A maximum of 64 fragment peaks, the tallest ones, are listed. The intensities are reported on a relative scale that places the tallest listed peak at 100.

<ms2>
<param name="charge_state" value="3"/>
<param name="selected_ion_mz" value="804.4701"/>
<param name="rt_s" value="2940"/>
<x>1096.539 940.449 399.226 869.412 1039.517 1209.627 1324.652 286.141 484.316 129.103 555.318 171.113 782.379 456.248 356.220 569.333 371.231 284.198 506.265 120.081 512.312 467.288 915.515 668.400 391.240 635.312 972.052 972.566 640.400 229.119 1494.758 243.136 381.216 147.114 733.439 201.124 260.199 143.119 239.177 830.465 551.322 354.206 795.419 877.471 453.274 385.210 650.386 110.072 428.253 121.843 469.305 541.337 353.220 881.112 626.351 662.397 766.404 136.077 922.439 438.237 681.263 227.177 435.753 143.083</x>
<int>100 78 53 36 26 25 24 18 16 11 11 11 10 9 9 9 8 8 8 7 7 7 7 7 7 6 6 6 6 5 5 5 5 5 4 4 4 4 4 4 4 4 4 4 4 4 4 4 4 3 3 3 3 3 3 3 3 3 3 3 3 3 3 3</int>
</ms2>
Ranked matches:
* ELLIIGLKGVAAYAEHAAVLGFR (fairly confident)
PTMs: none; Calculated mass: 2410.3737 Da; Precursor error: +6.1 ppm; Cleavages seen: 9 of 22; Protein: Hydroxylamine reductase (hcp, P31101); Position in protein: 149-171; Organism: Nitratidesulfovibrio vulgaris; Neutral mass: 2410.388 Da; Stretches of unproven order: E1-L2, G6-L7, G9-E15, A18-R23
Assignments:
  662.397 y6
  733.439 y7
  435.753 y8^2
  766.404 y15^2
  830.465 y16^2
  915.515 y18^2
  972.052 y19^2
  243.136 b2
  356.220 b3
  469.305 b4
  110.072 imm H
  120.081 imm F
  136.077 imm Y
Another precursor seems to contribute: LGLDLGVASFEDMLK, 2+, precursor 804.43. Ions: y1 147.114, b2 171.113, y2 260.199, b3 284.198, y3 391.240, b4 399.226, y4 506.265, b5 512.312, b6 569.333, y5 635.312, b7 668.400, y6 782.379, y7 869.412, y8 940.449, y9 1039.517, y10 1096.539, y11 1209.627, y12 1324.652, y14 1494.758

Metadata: Species listed for the study: Nitratidesulfovibrio vulgaris str. Hildenborough and Methanococcus maripaludis S2. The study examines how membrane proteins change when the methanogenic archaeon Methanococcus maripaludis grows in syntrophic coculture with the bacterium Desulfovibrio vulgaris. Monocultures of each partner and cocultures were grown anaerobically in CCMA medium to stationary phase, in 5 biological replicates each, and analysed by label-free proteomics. The proteins had been digested by trypsin. Instrument used: Orbitrap Exploris 480. Fragmentation used: HCD.